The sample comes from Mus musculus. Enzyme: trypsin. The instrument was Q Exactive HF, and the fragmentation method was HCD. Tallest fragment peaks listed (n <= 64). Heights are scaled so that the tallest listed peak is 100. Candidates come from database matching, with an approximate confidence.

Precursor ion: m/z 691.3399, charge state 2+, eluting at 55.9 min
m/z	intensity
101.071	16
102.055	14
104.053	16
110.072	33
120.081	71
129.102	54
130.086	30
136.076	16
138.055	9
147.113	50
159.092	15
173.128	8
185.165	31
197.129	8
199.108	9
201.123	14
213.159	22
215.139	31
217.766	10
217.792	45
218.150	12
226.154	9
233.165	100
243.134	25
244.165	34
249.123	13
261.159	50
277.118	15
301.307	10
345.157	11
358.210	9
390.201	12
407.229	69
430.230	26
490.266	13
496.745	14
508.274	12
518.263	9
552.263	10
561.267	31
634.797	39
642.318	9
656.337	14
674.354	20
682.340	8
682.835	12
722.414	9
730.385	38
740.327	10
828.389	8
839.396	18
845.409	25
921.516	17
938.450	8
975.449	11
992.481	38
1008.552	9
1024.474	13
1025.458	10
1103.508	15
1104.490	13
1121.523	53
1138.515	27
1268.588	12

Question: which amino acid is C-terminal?
Lysine, written K.

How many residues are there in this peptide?
11 amino acid residues.

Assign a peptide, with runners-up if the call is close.
LFEFDTRDNPK
Probability correct: 99%
Could also be: none found

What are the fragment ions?
a2: 233.17
imm(F): 120.08
y1-H2O: 129.10
y9: 1121.52
b2: 261.16
y1: 147.11
y10++: 634.80
y6: 730.39
y8: 992.48
y2: 244.17
y9++: 561.27
y1-NH3: 130.09
b9: 1138.52
y7: 845.41
y9-H2O: 1103.51
internal-FE: 277.12
y8++: 496.75
imm(E): 102.06
y9-NH3: 1104.49
internal-FE-CO: 249.12
b8: 1024.47
b3: 390.20
precursor-NH3++: 682.84
y10: 1268.59
y8-NH3: 975.45
y9-H2O++: 552.26
y3: 358.21
y2-H2O: 226.15
y7-NH3: 828.39
precursor-H2O++: 682.34

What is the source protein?
WD repeat domain phosphoinositide-interacting protein 4 (Wdr45, Q91VM3), residues 135 to 145.

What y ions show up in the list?
y1, y2, y3, y6, y7, y8, y9 and y10.

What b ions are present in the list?
b2, b3, b8 and b9.

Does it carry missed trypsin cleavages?
1 missed: after R7.